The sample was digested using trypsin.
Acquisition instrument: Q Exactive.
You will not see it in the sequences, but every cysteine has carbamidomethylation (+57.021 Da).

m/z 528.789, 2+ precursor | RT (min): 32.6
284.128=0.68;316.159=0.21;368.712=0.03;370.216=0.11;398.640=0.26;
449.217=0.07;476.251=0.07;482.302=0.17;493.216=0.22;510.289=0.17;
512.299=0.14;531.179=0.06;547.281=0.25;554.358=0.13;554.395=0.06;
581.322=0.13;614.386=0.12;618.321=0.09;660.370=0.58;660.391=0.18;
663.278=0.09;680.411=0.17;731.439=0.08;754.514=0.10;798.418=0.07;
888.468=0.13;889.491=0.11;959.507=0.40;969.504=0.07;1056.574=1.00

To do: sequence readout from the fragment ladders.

In neutral form, the 2+ precursor at m/z 528.789 has a mass of 1055.563 Da.

y series, C-terminal residue first, counted from water plus a proton (19.018):
y? 476.251: +457.233 = a gap (residues unknown)
y? 547.281: +71.030 = A
y? 660.370: +113.089 = L/I
y? 888.468: +228.098 = a gap consistent with D + L/I, or E + V, or M + P, or N + N
y? 959.507: +71.039 = A
Going from the last y ion to the whole peptide (MH+): 97.06 = P

Reading from the N-terminal end, the b series starts at a proton (1.007):
b? 284.128: +283.121 = a gap consistent with P + W
b? 510.289: +226.161 = possibly L/I + L/I
b? 581.322: +71.033 = A
From the last b ion to the whole peptide (MH+ - H2O): 457.24 = a gap (residues unknown)

Joining the ladders at b 284.128 and y 888.468: 115.02 = D
Joining the ladders at b 284.128 and y 660.370: 113.08 = L/I

Sequence with mass gaps: PADLLA[gap 457.233]. Mass does not tell L from I, so L stands for either.

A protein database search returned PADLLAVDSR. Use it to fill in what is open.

VDSR accounts for the 457.233 gap (calc. 457.228).
Peptide mass: 1055.561 Da (calculated).

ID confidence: 0.99
Explained peaks: 284.128 -> b3, 476.251 -> y4, 510.289 -> b5, 547.281 -> y5, 581.322 -> b6, 660.370 -> y6, 680.411 -> b7, 888.468 -> y8, 959.507 -> y9